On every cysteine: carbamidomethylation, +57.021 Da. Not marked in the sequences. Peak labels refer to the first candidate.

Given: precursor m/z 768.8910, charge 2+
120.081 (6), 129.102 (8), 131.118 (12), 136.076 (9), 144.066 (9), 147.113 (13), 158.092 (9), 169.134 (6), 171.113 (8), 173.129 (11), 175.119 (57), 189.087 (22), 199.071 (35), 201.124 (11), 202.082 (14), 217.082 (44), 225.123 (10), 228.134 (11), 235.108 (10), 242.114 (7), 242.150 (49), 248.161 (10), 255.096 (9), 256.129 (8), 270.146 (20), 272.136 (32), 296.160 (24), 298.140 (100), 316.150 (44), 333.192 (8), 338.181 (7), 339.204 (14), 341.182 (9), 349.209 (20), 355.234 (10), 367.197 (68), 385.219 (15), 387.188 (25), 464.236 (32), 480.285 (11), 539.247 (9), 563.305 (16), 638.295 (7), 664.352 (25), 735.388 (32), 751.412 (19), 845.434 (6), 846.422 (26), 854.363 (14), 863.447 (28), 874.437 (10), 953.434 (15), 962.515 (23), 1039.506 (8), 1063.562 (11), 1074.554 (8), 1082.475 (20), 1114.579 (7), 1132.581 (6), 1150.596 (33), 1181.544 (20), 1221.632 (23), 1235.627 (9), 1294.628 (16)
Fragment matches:
mz,ion
147.11,y1 +K
248.16,y2 +T
349.21,y3 +T
464.24,y4 +D
563.31,y5 +V
664.35,y6 +T
735.39,y7 +A
863.45,y8 +Q
962.52,y9 +V
1063.56,y10 +T
1150.60,y11 +S
1221.63,y12 +A
217.08,b2 +DT
316.15,b3 +V
387.19,b4 +A
129.10,y1-H2O
845.43,y8-H2O
846.42,y8-NH3
1132.58,y11-H2O
199.07,b2-H2O
298.14,b3-H2O
189.09,a2
171.11,int. VA
173.13,int. TV-CO
201.12,int. TV
228.13,int. VQ
First choice: DTVASTVQATVDTTK [0.99]
Elemental formula: C63H109N17O27
Monoisotopic mass: 1535.7679 Da
Precursor mass error: -0.3 ppm
Bonds covered: 13 of 14
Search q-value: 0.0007

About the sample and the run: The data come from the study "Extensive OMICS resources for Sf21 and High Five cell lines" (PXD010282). Organisms in this study: Spodoptera frugiperda and Trichoplusia ni. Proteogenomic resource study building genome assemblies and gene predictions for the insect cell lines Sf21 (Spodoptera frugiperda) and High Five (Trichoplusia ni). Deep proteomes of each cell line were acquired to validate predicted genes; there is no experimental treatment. Conditions of this sample: strain: Sf21; material: cells; extract: tryptic peptides, high pH reversed-phase prefractionated; method: MaxQuant Andromeda peak list, HCD FTMS. The proteins underwent trypsin digestion. Charge deconvolution was applied to those fragments whose charge was readable.